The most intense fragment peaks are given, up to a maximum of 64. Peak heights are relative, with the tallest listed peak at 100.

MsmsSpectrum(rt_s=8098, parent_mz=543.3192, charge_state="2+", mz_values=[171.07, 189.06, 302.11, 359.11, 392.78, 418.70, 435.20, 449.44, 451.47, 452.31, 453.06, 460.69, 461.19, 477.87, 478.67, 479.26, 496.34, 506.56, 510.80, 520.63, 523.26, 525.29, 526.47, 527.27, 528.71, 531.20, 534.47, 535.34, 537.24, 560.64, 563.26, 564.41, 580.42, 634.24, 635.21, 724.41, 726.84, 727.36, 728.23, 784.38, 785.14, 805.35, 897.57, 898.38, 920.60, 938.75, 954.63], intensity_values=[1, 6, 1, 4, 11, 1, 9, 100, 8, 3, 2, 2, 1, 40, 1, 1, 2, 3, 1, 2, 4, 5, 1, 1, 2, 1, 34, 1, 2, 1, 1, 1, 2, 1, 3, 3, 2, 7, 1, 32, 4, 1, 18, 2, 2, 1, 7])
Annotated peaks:
ion	m/z
y2 +GL	189.06
y4 +GI	359.11
b2 +[TMTpro]-FA	523.26
b3 +G	580.42
b4 +F	727.36
b5 +G	784.38
b6 +I	897.57
b7 +G	954.63
p-H2O++	534.47
b4 iso1	728.23
b6 iso1	898.38
Candidates:
  [TMTpro]-FAGFGIGL	0.99
Chemical formula: C47[13C]7H81N9[15N]2O12 | Theoretical neutral mass: 1084.6242 Da | Precursor error: -0.3 ppm | Explained intensity: 34% | Backbone bonds with an ion: 6 of 7 | Observed mass: 1084.624 Da | Specificity: one end was not made by the enzyme

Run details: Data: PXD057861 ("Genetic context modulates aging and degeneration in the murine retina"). The sample originates from Mus musculus. The sample: material: retina; mixed conditions: nine mouse strains at 4, 12 and 18 months, both sexes, plus pooled carrier channel. The protease used was trypsin. Run on Orbitrap Eclipse, fragmented with CID. Fragment m/z values are accurate only to about 0.5.